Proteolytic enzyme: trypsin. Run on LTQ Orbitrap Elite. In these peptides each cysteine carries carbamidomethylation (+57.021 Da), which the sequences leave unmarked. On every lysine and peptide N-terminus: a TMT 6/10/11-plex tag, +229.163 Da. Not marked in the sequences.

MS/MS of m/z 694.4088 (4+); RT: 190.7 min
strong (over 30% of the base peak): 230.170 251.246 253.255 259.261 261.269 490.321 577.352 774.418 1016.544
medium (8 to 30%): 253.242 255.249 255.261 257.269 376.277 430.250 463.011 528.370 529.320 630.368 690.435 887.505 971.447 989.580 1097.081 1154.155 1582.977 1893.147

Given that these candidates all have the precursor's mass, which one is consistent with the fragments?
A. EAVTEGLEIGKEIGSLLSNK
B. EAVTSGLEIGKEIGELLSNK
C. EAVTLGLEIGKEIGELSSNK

B

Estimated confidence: 99%
Ion assignments:
376.277: y1
490.321: y2
577.352: y3
690.435: y4
989.580: y7
430.250: b2
529.320: b3
630.368: b4
774.418: b6
887.505: b7
1016.544: b8
528.370: int IGK
230.170: intact tag